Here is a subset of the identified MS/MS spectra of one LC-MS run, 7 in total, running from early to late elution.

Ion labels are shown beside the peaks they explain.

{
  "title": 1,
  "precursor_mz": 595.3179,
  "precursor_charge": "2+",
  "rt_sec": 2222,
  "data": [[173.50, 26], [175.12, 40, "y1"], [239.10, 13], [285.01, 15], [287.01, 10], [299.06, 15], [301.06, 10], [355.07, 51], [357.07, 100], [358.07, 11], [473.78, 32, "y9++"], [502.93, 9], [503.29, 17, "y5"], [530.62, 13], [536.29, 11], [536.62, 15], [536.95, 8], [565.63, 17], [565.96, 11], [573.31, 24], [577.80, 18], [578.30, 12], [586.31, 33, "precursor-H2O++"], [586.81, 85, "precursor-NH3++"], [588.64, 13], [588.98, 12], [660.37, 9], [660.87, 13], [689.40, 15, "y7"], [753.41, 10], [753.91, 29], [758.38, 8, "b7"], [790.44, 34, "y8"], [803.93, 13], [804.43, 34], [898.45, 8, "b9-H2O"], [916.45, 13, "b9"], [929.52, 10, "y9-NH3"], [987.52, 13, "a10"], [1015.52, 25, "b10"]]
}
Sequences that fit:
1) NERTSVAGTVR (0.99)
Explained intensity: 39%

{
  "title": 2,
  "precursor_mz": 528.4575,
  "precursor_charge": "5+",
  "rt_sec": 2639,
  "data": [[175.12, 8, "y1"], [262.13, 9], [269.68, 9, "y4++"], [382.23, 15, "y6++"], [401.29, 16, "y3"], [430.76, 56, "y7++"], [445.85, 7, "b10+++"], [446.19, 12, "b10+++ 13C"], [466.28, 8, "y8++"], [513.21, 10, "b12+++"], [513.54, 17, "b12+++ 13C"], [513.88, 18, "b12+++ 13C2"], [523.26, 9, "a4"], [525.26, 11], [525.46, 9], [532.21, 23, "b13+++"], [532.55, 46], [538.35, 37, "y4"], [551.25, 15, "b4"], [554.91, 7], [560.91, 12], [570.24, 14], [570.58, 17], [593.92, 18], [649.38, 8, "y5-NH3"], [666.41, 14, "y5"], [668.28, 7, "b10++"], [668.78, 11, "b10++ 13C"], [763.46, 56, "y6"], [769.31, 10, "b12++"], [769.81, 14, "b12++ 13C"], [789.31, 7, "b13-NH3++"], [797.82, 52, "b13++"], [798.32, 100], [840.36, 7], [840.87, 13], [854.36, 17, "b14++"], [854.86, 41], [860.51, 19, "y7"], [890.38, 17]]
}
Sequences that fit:
1) RC(+57.02)PHHERC(+57.02)SDSDGLAPPQHLIR (0.99)
Explained intensity: 60%

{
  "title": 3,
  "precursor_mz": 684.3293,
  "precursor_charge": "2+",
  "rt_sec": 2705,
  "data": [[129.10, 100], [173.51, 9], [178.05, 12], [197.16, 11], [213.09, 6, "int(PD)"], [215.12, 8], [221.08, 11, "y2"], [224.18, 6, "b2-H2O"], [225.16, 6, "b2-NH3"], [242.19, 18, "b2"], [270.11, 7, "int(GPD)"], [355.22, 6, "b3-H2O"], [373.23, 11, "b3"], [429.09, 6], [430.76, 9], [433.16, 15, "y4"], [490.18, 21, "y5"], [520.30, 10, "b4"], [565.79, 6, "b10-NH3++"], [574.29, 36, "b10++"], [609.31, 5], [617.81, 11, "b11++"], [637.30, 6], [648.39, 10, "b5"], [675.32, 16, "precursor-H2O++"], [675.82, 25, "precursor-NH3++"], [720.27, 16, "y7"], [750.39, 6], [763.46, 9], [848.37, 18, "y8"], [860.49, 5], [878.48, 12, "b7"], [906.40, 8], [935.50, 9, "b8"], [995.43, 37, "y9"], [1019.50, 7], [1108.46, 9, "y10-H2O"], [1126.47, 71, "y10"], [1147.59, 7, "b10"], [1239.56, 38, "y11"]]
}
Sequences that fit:
1) KLMFKTEGPDSD (0.99)
Explained intensity: 69%

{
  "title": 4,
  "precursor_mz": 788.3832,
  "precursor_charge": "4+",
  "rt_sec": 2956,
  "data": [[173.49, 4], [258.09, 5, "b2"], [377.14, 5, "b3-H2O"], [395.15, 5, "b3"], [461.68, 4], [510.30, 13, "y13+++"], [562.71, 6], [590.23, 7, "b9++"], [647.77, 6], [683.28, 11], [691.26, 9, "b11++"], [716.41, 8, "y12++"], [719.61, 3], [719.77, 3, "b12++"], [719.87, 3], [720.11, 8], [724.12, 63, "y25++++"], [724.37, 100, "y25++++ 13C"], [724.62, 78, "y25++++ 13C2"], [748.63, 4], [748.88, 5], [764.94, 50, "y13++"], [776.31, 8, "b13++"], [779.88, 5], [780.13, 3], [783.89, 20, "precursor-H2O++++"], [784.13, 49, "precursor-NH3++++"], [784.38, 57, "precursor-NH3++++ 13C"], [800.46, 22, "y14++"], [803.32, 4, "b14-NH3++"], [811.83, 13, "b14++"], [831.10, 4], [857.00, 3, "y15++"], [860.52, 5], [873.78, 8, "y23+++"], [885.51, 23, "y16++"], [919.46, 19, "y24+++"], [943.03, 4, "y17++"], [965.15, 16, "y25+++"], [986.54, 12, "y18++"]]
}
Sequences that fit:
1) C(+57.02)PHHERC(+57.02)SDSDGLAPPQHLIRVEGNLR (0.90)
Explained intensity: 89%

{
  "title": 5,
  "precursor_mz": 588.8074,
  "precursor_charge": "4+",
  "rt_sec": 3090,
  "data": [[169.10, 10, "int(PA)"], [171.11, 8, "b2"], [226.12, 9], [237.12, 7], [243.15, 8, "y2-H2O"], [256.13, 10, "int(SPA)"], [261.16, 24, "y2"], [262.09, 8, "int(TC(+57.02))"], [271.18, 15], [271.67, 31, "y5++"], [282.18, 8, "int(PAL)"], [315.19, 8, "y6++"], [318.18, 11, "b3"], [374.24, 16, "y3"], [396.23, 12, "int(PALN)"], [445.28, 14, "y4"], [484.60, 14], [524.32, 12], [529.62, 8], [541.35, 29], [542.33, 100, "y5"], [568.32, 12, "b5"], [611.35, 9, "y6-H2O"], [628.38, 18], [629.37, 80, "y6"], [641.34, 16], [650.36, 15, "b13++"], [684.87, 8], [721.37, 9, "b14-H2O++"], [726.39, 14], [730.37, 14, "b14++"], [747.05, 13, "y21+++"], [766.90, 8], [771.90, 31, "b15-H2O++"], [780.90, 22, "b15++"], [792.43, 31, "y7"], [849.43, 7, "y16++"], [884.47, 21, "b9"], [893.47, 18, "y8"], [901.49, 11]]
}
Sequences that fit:
1) LGFLHSGTAKSVTC(+57.02)TYSPALNK (0.99)
Explained intensity: 77%

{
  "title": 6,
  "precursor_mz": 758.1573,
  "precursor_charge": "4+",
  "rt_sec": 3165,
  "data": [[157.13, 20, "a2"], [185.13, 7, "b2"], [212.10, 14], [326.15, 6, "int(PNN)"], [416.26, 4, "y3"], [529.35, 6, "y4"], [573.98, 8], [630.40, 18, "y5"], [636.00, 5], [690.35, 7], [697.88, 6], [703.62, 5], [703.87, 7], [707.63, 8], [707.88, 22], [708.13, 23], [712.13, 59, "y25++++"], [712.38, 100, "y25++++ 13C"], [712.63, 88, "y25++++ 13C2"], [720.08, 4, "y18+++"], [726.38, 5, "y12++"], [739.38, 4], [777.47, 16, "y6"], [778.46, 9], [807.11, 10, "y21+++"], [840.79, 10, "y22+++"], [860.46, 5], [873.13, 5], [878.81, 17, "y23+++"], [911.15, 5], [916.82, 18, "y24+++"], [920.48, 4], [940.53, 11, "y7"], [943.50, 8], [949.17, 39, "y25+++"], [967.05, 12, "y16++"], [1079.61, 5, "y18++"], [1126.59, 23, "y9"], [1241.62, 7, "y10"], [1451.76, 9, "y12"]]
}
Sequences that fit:
1) ALPNNTSSSPQPKKKPLDGEYFTLQIR (0.99)
Explained intensity: 77%

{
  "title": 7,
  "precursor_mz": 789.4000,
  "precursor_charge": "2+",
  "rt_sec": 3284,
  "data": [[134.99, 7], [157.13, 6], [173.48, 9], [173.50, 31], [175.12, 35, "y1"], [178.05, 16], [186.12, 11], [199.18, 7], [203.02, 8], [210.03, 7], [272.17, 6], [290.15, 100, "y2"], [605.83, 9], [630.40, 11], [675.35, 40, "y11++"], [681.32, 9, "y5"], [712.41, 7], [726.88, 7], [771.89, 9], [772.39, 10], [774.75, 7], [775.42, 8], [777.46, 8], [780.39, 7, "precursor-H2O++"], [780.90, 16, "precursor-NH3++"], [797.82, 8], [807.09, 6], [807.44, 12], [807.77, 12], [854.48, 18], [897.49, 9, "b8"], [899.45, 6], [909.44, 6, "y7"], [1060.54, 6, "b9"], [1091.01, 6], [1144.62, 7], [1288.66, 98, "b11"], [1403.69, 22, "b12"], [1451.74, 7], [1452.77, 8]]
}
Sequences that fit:
1) VEGNLRVEYLDDR (0.99)
Explained intensity: 56%

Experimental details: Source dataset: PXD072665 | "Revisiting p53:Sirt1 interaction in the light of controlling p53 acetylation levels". Origin (species): Homo sapiens. Experimental condition: material: recombinant acetylated p53 with Sirt1; genotype: p53 wild type (tetrameric), acetylated by p300; treatment: Sirt1 deacetylation with NAD+; time: 0 min after Sirt1 addition; extract: ArgC digest. Fragmentation method: HCD.